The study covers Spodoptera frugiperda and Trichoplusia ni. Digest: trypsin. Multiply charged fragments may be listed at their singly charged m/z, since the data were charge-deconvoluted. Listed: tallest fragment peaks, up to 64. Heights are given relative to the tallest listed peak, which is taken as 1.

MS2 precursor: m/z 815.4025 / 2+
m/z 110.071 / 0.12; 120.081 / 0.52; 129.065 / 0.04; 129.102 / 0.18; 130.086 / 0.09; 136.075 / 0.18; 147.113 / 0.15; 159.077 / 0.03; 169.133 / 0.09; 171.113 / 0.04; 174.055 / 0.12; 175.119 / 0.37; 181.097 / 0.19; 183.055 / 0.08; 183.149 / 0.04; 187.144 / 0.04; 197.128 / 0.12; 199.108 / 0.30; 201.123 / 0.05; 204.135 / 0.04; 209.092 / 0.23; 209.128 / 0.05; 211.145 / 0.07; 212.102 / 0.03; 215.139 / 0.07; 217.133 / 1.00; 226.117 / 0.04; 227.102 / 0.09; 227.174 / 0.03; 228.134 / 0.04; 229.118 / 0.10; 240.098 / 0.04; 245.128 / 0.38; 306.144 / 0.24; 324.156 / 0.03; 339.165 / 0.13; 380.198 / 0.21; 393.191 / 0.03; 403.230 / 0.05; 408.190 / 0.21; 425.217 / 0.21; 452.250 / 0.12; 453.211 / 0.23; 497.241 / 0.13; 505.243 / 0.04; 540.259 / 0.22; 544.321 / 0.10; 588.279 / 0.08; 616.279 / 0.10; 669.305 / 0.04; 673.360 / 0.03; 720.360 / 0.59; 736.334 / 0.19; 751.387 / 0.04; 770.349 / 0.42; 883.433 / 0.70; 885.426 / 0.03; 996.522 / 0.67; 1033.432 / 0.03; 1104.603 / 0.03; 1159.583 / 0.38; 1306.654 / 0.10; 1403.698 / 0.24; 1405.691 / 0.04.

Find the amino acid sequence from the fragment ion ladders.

Precursor: m/z 815.4025; charge: 2+; neutral mass: 1628.790 Da.

y series, C-terminal residue first, counted from water plus a proton (19.018):
y1 175.119: +156.101 = R
y3 393.191: +218.072 = a gap, perhaps A + M(+15.99), or M + S
y4 540.259: +147.068 = F
y5 669.305: +129.046 = E
y6 770.349: +101.044 = T
y7 883.433: +113.084 = L/I
y8 996.522: +113.089 = L/I
y9 1159.583: +163.061 = Y
y10 1306.654: +147.071 = F
y11 1403.698: +97.044 = P
MH+ - last y ion: 226.10 = a gap, perhaps E + P

b series, read from the N-terminus, beginning at a proton (1.007):
b2 227.102: +226.095 = a gap, perhaps E + P
b3 324.156: +97.054 = P

These steps get as far as <gap 226.095>PFYLLTEF<gap 218.072>R, leaving the gaps open. I and L are not distinguished.

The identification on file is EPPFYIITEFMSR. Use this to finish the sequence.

EP weighs 226.095, for the gap of 226.095.
MS weighs 218.073, for the gap of 218.072.
The whole peptide comes to 1628.791 Da, against 1628.790 measured.

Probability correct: 99%
Peak annotations:
PF-CO internal	217.133
y7	883.433
y8	996.522
immonium F	120.081
y6	770.349
y9	1159.583
PF internal	245.128
y1	175.119
a2	199.108
y11	1403.698
b3-H2O	306.144
b2-H2O	209.092
b4-H2O	453.211
y4	540.259
PFY internal	408.190
immonium Y	136.075
IT-H2O internal	197.128
b5-H2O	616.279
y10	1306.654
b2	227.102
IT internal	215.139
IT-CO internal	187.144
y5	669.305
PPFY internal	505.243
II internal	227.174
b3	324.156
y3	393.191